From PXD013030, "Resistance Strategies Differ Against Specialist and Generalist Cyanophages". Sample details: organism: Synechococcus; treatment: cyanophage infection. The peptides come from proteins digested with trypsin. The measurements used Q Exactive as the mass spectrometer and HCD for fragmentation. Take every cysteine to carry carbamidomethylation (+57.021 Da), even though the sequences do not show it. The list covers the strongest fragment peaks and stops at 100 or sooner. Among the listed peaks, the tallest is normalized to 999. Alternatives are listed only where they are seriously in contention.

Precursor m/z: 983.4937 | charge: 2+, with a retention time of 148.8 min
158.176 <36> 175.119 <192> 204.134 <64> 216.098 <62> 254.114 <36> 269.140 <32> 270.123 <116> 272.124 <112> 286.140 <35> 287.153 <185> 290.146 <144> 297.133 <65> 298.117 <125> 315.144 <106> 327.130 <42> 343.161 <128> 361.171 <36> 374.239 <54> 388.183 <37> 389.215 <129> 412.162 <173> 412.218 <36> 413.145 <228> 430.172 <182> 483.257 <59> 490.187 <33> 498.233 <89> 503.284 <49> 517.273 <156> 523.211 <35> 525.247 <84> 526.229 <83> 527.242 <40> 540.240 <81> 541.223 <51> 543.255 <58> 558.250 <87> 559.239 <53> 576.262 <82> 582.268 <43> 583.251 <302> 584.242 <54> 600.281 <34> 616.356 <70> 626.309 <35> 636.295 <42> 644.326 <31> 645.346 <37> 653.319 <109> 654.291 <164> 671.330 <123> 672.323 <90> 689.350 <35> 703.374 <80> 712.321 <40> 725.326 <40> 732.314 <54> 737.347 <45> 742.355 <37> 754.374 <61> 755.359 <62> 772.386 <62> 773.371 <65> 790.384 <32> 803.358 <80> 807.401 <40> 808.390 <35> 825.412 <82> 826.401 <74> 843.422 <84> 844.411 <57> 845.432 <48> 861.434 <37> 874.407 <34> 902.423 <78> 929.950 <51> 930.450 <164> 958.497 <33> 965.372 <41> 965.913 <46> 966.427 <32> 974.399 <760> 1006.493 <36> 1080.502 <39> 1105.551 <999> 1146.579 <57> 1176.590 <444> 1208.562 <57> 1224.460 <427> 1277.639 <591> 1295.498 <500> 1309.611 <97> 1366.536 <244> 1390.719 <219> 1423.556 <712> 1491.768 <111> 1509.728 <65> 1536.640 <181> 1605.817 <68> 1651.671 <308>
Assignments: nothing assigned
Top candidate: unidentified
Observed mass: 1964.973 Da